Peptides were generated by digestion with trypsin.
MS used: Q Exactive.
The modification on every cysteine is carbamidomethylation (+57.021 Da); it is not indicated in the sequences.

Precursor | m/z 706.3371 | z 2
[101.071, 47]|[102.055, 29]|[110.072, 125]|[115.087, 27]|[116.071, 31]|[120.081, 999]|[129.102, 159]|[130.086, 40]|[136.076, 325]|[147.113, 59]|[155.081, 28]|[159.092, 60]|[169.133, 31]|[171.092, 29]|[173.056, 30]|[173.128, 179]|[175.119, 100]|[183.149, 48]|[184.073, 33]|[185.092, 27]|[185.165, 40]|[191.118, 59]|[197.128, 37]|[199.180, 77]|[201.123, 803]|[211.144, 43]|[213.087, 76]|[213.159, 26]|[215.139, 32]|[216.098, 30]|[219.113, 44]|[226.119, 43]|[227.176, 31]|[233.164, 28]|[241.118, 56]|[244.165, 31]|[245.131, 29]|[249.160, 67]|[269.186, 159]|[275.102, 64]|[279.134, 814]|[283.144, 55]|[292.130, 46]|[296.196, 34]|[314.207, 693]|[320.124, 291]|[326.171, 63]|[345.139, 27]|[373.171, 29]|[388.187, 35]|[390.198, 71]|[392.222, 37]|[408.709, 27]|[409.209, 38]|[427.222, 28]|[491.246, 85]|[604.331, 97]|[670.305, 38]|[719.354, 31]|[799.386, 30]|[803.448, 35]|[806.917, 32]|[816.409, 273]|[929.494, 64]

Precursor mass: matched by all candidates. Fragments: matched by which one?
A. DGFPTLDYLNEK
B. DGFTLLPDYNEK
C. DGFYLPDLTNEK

Selected: C, DGFYLPDLTNEK. Match counts for b and y ions: 4 for A, 4 for B and 10 for C.

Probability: 99%
Explained peaks: immonium F = 120.081 | immonium Y = 136.076 | b3 = 320.124 | y7 = 816.409 | y1-H2O = 129.102 | y5 = 604.331 | y4 = 491.246 | y3 = 390.198 | y8 = 929.494 | internal-LPD = 326.171 | y1 = 147.113 | a3 = 292.130 | y1-NH3 = 130.086 | internal-PDLTNE = 670.305 | y6 = 719.354 | b2 = 173.056 | y7-NH3 = 799.386 | y3-NH3 = 373.171 | immonium E = 102.055 | internal-PDLT = 427.222 | internal-TNE = 345.139 | y7 2+ = 408.709